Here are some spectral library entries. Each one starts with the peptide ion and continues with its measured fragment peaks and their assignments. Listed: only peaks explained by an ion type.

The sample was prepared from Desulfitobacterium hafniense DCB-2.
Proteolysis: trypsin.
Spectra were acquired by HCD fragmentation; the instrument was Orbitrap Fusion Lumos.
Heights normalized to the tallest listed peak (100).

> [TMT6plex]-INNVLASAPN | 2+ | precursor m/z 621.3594
133.061 9 y1
212.104 5 y2-H2O
213.088 22 y2-NH3
230.115 100 y2
230.171 74 whole tag
315.261 11 a1
343.256 23 b1
457.299 15 b2
543.348 11 a3
571.343 68 b3
642.416 24 a4
670.411 68 b4
783.495 35 b5
854.533 30 b6
923.554 19 b7-H2O
941.564 17 b7
994.592 5 b8-H2O
Assignment confidence: firm, 99%

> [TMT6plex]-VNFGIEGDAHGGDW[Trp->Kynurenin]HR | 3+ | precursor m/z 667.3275
102.055 7 imm. E
110.072 100 imm. H
120.081 18 imm. F
158.093 7 y1-NH3
167.094 4 int HG-CO
175.120 47 y1
181.109 8 int AH-CO
195.088 7 int HG
209.104 16 int AH
230.078 2 int GGD
230.171 38 whole tag
234.125 3 int NF-CO
243.135 3 int IE
262.120 8 int NF
284.089 9 int EGD-H2O
295.153 12 y2-NH3
301.245 15 a1
302.099 3 int EGD
312.179 12 y2
319.141 6 int NFG
329.240 24 b1
367.138 7 int HGGD
381.153 2 int GDAH
415.288 3 a2
434.696 22 y7 2+
443.284 45 b2
470.214 3 y8 2+
485.228 25 y3-NH3
502.254 37 y3
562.358 15 a3
590.353 17 b3
617.282 3 y4
619.380 3 a4
630.349 2 b4-NH3
647.375 86 b4
674.303 12 y5
713.315 5 y6-H2O
714.299 9 y6-NH3
731.324 88 y6
732.464 16 a5
760.459 32 b5
851.360 3 y7-NH3
852.357 3 y7-NH3 isotope
861.505 3 a6
868.383 20 y7
889.501 11 b6
939.421 12 y8
946.522 4 b7
1043.542 2 b8-H2O
1044.532 4 b8-NH3
1054.447 4 y9
1061.550 53 b8
1104.592 5 a9
1111.468 10 y10
1132.588 17 b9
1222.504 4 y11-H2O
1240.512 6 y11
Assignment confidence: good, 90%

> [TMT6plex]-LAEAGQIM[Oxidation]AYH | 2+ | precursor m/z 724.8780
110.072 70 imm. H
136.076 21 imm. Y
156.077 73 y1
230.171 100 whole tag
315.261 16 a1
343.256 28 b1
414.292 11 b2
543.337 23 b3
614.373 22 b4
671.395 11 b5
799.455 60 b6
912.539 17 b7
Assignment confidence: firm, 99%